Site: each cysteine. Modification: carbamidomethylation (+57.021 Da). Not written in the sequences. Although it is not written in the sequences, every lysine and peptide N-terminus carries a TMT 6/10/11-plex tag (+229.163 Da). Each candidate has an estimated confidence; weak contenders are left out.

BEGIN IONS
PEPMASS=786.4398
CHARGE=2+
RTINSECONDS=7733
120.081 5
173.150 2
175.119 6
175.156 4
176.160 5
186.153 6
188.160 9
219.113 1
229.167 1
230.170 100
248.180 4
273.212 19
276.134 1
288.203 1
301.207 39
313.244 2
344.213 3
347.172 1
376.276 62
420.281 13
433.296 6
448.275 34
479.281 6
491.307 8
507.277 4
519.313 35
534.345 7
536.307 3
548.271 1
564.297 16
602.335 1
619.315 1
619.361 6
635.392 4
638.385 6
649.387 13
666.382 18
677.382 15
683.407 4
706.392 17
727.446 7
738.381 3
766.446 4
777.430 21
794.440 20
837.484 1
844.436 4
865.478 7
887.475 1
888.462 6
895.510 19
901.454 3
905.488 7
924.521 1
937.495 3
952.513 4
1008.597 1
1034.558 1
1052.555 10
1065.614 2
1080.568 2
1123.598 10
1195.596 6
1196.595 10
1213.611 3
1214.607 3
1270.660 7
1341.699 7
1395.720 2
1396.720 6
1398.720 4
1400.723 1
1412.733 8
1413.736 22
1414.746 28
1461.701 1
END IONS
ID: GGYGLPYTTGK [highly likely]
Modified residues: only the fixed ones | Chemical formula: C67[13C]8H116N14[15N]2O20 | Theoretical neutral mass: 1570.8761 Da | Precursor mass error: -7.0 ppm | Intensity explained: 36% | Organism: Homo sapiens | Specificity: one end was not made by the enzyme
Identified fragments: 230.170 -> tag ion | 344.213 -> b2+ | 376.276 -> y1+ | 433.296 -> y2+ | 479.281 -> a3+ | 507.277 -> b3+ | 534.345 -> y3+ | 536.307 -> a4+ | 564.297 -> b4+ | 635.392 -> y4+ | 649.387 -> a5+ | 677.382 -> b5+ | 895.510 -> y6+ | 937.495 -> b7+ | 1008.597 -> y7+ | 1065.614 -> y8+
Probable co-eluting peptide: AFAFQASQDK, charge 2, m/z 785.94; its peaks: 448.275 -> b2+ | 519.313 -> b3+ | 619.361 -> y3+ | 666.382 -> b4+ | 706.392 -> y4+ | 777.430 -> y5+ | 794.440 -> b5+ | 865.478 -> b6+ | 905.488 -> y6+ | 952.513 -> b7+ | 1052.555 -> y7+ | 1080.568 -> b8+ | 1123.598 -> y8+ | 1195.596 -> b9+ | 1270.660 -> y9+

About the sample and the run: organism=Homo sapiens. Sample details: material: lung tissue; clinical group: never-smoker lung adenocarcinoma without EGFR or ALK alteration; extract: tryptic peptides, high-pH reversed-phase fraction, global proteome; fraction: 10. enzyme=trypsin. Instrument: Q Exactive; fragmentation: HCD.